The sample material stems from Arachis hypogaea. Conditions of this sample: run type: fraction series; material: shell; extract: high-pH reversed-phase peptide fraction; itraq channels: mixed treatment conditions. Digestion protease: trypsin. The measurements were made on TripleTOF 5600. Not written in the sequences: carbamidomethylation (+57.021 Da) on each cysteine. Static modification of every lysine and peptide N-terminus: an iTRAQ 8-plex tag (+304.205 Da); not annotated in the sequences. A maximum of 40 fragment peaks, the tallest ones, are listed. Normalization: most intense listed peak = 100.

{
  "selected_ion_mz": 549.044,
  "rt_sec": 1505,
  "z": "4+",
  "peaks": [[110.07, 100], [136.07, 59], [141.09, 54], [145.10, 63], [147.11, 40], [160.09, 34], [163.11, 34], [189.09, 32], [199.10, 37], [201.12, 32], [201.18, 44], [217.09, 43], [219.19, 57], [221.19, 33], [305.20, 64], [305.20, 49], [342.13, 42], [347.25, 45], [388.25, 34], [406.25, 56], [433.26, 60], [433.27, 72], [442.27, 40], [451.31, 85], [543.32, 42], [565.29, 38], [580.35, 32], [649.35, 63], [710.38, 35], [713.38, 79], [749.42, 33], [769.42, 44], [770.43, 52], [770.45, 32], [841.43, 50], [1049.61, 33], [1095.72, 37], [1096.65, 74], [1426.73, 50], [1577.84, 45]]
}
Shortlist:
  QFSTPEDLLAGTSNRPR [60%]
Ion assignments:
b1	433.27
b3-H2O	649.35
y13²⁺	713.38
y7-H2O	769.42
y8-NH3	841.43